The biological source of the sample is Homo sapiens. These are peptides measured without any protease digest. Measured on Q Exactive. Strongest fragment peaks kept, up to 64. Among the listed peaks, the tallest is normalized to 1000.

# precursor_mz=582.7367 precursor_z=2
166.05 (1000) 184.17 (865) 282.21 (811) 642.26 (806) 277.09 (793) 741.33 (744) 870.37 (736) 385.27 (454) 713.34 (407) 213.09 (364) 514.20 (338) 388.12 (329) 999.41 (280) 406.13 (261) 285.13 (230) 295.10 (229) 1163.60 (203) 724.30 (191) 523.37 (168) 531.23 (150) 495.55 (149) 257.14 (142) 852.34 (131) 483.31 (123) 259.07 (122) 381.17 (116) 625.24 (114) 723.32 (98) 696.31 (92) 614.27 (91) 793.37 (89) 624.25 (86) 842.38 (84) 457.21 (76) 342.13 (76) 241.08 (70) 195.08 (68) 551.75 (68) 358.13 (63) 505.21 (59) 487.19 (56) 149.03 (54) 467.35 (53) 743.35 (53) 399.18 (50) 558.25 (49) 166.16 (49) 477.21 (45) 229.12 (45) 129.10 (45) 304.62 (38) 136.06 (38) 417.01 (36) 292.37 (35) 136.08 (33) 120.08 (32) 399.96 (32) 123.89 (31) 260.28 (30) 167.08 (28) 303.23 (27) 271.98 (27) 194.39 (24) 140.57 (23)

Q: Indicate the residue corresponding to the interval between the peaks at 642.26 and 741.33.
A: Gap of 99.07 observed, consistent with residue mass 99.07 for valine (V).

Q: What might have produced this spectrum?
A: HFNDQVEEM(+15.99) (99%)

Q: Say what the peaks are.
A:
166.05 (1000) [y1] 184.17 (865) [n/a] 282.21 (811) [n/a] 642.26 (806) [b5] 277.09 (793) [y2-H2O] 741.33 (744) [b6] 870.37 (736) [b7] 385.27 (454) [n/a] 713.34 (407) [a6] 213.09 (364) [n/a] 514.20 (338) [b4] 388.12 (329) [n/a] 999.41 (280) [b8] 406.13 (261) [y3-H2O] 285.13 (230) [b2] 295.10 (229) [y2] 1163.60 (203) [n/a] 724.30 (191) [b6-NH3] 523.37 (168) [n/a] 531.23 (150) [n/a] 495.55 (149) [n/a] 257.14 (142) [a2] 852.34 (131) [n/a] 483.31 (123) [n/a] 259.07 (122) [n/a] 381.17 (116) [b3-H2O] 625.24 (114) [b5-NH3] 723.32 (98) [b6-H2O] 696.31 (92) [n/a] 614.27 (91) [a5] 793.37 (89) [n/a] 624.25 (86) [b5-H2O] 842.38 (84) [a7] 457.21 (76) [int. NDQV] 342.13 (76) [n/a] 241.08 (70) [n/a] 195.08 (68) [n/a] 551.75 (68) [n/a] 358.13 (63) [int. NDQ] 505.21 (59) [int. FNDQ] 487.19 (56) [n/a] 149.03 (54) [n/a] 467.35 (53) [n/a] 743.35 (53) [n/a] 399.18 (50) [b3] 558.25 (49) [n/a] 166.16 (49) [n/a] 477.21 (45) [n/a] 229.12 (45) [int. VE] 129.10 (45) [n/a] 304.62 (38) [n/a] 136.06 (38) [n/a] 417.01 (36) [n/a] 292.37 (35) [n/a] 136.08 (33) [n/a] 120.08 (32) [imm. F] 399.96 (32) [n/a] 123.89 (31) [n/a] 260.28 (30) [n/a] 167.08 (28) [n/a] 303.23 (27) [n/a] 271.98 (27) [n/a] 194.39 (24) [n/a] 140.57 (23) [n/a]

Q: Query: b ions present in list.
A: b2, b3, b4, b5, b6, b7 and b8.

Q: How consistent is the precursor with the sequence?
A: m/z (calc) = 582.7349; error = +3.0 ppm.

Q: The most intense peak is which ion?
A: Assignment for m/z 166.05: y1, i.e. the last residue (M), charge 1+.